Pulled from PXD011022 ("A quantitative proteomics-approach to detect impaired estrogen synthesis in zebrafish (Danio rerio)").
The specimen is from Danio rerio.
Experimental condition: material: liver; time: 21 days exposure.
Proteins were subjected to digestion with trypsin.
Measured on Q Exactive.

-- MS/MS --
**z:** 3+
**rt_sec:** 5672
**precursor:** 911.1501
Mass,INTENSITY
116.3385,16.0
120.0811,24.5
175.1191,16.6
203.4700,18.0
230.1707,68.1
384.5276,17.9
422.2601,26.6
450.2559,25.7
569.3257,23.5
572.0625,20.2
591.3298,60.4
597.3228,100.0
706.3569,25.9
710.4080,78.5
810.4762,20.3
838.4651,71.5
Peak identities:
m/z 597.3228: b3
m/z 710.4080: b4
m/z 838.4651: b5
m/z 230.1707: cleaved tag
m/z 591.3298: y5
m/z 422.2601: a2
m/z 706.3569: y6
m/z 450.2559: b2
m/z 120.0811: immonium F
m/z 569.3257: a3
m/z 810.4762: a5
m/z 175.1191: y1
Matches: {"(tmt)-GYFIQPTVFGDVK(tmt)DDMTIAR": "very likely, 90%"}
Modified residues: a TMT 6/10/11-plex tag on the N-terminus and a TMT 6/10/11-plex tag on K13; Monoisotopic mass: 2730.4457 Da; Precursor mass error: -6.3 ppm; Explained intensity: 88%